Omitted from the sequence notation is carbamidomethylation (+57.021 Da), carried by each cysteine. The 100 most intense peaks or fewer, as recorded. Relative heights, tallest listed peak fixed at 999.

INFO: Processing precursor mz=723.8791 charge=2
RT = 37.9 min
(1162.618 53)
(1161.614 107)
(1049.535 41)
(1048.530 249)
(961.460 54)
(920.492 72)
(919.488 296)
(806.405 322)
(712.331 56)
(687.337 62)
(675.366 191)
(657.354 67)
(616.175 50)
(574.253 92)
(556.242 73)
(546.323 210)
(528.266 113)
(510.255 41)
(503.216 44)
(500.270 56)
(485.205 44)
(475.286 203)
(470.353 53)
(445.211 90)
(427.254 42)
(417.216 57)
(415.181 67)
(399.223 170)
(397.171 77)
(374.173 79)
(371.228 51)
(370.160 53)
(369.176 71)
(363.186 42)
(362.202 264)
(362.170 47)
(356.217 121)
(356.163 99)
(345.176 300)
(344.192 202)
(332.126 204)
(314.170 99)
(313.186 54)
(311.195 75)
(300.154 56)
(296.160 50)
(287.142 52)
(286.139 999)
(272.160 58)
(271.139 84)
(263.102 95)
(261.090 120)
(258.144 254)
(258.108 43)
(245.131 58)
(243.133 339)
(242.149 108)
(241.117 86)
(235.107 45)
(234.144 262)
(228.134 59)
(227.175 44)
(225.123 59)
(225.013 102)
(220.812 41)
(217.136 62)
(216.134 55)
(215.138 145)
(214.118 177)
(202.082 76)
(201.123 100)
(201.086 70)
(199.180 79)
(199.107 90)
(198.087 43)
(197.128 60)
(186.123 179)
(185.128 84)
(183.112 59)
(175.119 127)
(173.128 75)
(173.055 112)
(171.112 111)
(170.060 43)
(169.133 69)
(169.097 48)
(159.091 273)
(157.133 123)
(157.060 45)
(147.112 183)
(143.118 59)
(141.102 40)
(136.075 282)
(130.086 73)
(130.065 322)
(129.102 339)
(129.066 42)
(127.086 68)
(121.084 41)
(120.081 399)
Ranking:
#1 DGLLELMEALQSK (prob. 99%)
Modifications: none | Formula: C62H107N15O22S | Calculated mass: 1445.7436 Da | Error: +0.0 ppm | Matched intensity: 52% | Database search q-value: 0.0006 | Observed mass: 1445.744 Da
Fragment annotation: y1-H2O 129.102 | y1-NH3 130.086 | y1 147.112 | b2 173.055 | y2-H2O 216.134 | y2 234.144 | a3 258.144 | b3 286.139 | b3 iso1 287.142 | int(EAL-H2O) 296.160 | int(ALQ) 313.186 | int(EAL) 314.170 | int(MEA) 332.126 | y3-H2O 344.192 | y3-NH3 345.176 | int(ELM-H2O) 356.163 | int(LLE) 356.217 | y3 362.202 | a4 371.228 | int(ELM) 374.173 | b4 399.223 | int(LMEA) 445.211 | y4 475.286 | a5 500.270 | int(ELME) 503.216 | b5-H2O 510.255 | b5 528.266 | y5 546.323 | y6-H2O 657.354 | y6 675.366 | y7 806.405 | y8 919.488 | y8 iso1 920.492 | y9 1048.530 | y9 iso1 1049.535 | y10 1161.614 | y10 iso1 1162.618

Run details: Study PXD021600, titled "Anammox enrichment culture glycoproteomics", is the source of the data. The study's record names Candidatus Kuenenia stuttgartensis and Candidatus Brocadia sapporoensis. Experimental condition: material: enrichment culture biomass. Proteins were proteolysed with trypsin. Note that the data were acquired on Q Exactive with HCD fragmentation.